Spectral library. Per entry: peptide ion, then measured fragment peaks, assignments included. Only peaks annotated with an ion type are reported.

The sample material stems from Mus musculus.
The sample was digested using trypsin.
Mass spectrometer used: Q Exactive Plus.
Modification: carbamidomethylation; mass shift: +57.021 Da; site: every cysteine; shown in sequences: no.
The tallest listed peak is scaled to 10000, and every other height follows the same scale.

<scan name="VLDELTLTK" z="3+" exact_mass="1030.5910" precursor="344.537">
<x>72.081 74.060 84.045 84.081 86.097 102.055 129.102 130.086 147.112 185.164 187.144 201.123 213.159 215.139 217.081 229.118 230.149 245.076 248.159 328.186 358.159 429.236 444.280 457.226</x>
<intensity>4465 2284 447 1113 10000 360 1259 417 503 1956 320 528 1172 351 388 521 884 1321 455 1547 978 353 1799 668</intensity>
<annotation>"imm(V)" "y1++" "imm(E-H2O)" "imm(K-NH3)" "imm(L/I)" "imm(E)" "y1-H2O+" "y1-NH3+" "y1+" "a2+" "int(LT-CO)" "int(LD-CO)" "b2+" "int(LT)" "int(DE-CO)" "int(LD)" "y2-H2O+" "int(DE)" "y2+" "b3+" "int(LDE)" "a4+" "y4-H2O+" "b4+"</annotation>
</scan>
Match probability: 0.98

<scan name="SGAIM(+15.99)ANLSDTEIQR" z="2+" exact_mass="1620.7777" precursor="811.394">
<x>175.119 216.098 303.174 329.182 416.260 646.352 761.373 848.406 1075.528 1146.574 1229.616 1293.610</x>
<intensity>1658 6294 1443 2126 1415 5825 1749 10000 8242 7646 2502 2003</intensity>
<annotation>"y1+" "b3+" "y2+" "b4+" "y3+" "y5+" "y6+" "y7+" "y9+" "y10+" "y11-CH4SO+" "y11+"</annotation>
</scan>
Match probability: 0.99